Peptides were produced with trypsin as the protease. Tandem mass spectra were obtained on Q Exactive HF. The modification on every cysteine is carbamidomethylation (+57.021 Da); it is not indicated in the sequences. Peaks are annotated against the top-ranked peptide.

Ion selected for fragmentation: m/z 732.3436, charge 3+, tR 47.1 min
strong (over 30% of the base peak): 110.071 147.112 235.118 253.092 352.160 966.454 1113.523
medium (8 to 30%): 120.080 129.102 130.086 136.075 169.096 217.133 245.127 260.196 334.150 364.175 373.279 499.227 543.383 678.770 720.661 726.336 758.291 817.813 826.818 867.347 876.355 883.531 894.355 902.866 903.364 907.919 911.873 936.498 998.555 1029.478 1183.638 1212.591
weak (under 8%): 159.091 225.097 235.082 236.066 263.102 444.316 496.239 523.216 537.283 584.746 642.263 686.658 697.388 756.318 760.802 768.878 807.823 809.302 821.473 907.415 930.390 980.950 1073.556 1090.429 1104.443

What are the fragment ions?
- y1, 147.112
- y2, 260.196
- y3, 373.279
- y4, 444.316
- y5, 543.383
- y7, 821.473
- y8, 936.498
- y9, 1073.556
- y9++, 537.283
- y15++, 907.415
- y16++, 980.950
- y17++, 1029.478
- y17+++, 686.658
- b2, 235.118
- b13++, 826.818
- b14++, 876.355
- b15++, 911.873
- y1-H2O, 129.102
- y1-NH3, 130.086
- b3-H2O, 364.175
- b5-H2O, 642.263
- b9-H2O, 1104.443
- b11-H2O++, 678.770
- b13-H2O++, 817.813
- b14-H2O++, 867.347
- b15-H2O++, 902.866
- b15-NH3++, 903.364
- precursor-H2O+++, 726.336
- int(PF-CO), 217.133
- int(PF), 245.127
- int(PFYD), 523.216
- imm. H, 110.071
- imm. F, 120.080
- imm. Y, 136.075
- y15++ M+1, 907.919

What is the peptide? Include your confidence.
HPFYDAYNNHDYDVALIK - very high, 99%
Apparently also in the isolation window: DHVFPLMEEGYK (2+), giving b2 253.092, b3 352.160, y4 496.239, b4 499.227, y6 756.318, y8 966.454, y9 1113.523, y10 1212.591